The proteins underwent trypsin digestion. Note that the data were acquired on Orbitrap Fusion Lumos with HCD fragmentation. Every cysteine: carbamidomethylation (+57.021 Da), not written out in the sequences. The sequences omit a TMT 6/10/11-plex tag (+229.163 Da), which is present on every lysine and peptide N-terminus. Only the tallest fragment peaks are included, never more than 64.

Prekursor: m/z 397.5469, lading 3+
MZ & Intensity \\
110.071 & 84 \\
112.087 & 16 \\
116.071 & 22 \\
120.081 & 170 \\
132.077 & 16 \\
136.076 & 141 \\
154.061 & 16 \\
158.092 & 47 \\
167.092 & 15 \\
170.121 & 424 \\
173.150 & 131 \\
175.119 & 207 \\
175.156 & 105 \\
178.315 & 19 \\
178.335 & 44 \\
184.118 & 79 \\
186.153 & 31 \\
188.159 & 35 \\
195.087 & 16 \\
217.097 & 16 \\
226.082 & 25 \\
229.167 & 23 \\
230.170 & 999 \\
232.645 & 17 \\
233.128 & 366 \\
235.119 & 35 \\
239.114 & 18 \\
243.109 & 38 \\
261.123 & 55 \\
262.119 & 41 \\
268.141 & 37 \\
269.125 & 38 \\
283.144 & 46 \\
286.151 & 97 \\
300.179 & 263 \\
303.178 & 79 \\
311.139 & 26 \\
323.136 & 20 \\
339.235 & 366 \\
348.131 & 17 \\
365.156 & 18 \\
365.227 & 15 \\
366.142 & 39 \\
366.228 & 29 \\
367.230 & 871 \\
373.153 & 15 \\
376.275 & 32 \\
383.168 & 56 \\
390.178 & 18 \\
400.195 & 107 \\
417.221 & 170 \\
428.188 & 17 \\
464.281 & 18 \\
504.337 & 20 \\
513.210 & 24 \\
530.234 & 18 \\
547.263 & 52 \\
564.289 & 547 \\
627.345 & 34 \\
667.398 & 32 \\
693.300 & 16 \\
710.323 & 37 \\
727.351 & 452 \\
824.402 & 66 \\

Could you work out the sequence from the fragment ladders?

The precursor is at m/z 397.5469, its charge is 3+, and its neutral mass is 1189.619 Da.

The y-ion series, read from the C-terminus, with a start of 19.018 (water plus a proton):
y1 175.119: +156.101 = R
y2 303.178: +128.059 = Q
y3 417.221: +114.043 = N
y4 564.289: +147.068 = F
y5 727.351: +163.062 = Y
y6 824.402: +97.051 = P
Whole peptide (MH+) minus the last y ion: 366.22 = H with the terminal +229.16

For the b series, read from the N-terminus and start from a proton (1.007):
b1 367.230: +366.223 = H with the terminal +229.16
b2 464.281: +97.051 = P
b3 627.345: +163.064 = Y

Matched peptide: HPYFNQR. Calculated mass: 1189.620 Da.

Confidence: 0.99
Interpreted peaks: imm(H) (110.071); imm(R-NH3) (112.087); imm(F) (120.081); imm(Y) (136.076); y1-NH3 (158.092); y1 (175.119); b1^2 (184.118); whole tag (230.170); b2^2 (232.645); int(PY-CO) (233.128); int(NQ) (243.109); int(PY) (261.123); int(FN) (262.119); int(YF-CO) (283.144); y2-NH3 (286.151); y2 (303.178); int(YF) (311.139); a1 (339.235); b1 (367.230); int(FNQ) (390.178); y3-NH3 (400.195); y3 (417.221); b2 (464.281); y4-NH3 (547.263); y4 (564.289); b3 (627.345); y5-NH3 (710.323); y5 (727.351); y6 (824.402)